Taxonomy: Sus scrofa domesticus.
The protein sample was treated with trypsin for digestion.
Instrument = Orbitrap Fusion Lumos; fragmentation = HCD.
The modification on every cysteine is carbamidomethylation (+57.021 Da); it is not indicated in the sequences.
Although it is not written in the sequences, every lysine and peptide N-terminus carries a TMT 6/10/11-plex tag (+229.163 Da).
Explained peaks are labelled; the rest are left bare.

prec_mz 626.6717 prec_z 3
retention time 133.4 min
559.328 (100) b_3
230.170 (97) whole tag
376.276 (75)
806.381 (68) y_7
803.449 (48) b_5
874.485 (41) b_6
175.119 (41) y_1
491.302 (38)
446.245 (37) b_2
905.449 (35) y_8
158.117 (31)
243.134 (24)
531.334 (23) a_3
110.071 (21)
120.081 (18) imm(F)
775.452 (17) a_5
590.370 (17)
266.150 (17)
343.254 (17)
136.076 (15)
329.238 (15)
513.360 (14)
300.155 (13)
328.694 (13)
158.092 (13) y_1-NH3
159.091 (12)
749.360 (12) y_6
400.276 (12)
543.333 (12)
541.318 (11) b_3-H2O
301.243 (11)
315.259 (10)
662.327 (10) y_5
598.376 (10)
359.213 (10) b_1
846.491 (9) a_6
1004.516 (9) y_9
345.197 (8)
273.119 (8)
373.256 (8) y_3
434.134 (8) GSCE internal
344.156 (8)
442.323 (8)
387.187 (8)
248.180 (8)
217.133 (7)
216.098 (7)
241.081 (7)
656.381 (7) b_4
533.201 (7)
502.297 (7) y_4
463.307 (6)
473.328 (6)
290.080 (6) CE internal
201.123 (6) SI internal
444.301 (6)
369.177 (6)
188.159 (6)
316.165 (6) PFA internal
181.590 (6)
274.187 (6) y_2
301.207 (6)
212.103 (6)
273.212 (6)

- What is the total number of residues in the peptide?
  15 residues long.

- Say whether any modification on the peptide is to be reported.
  No, none to report.

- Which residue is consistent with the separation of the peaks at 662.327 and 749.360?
  The interval measures 87.033 and matches serine (S), residue mass 87.032.

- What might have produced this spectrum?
  ESIPFAVVGSCEVVR (0.99)

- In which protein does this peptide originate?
  Septin-1 (SEPTIN1, A0A4X1TYX8), residues 221 to 235 (shared; other genes: 1).

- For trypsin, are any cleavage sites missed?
  There are none.

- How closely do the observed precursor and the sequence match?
  The computed m/z is 626.6713; the error is therefore +0.7 ppm.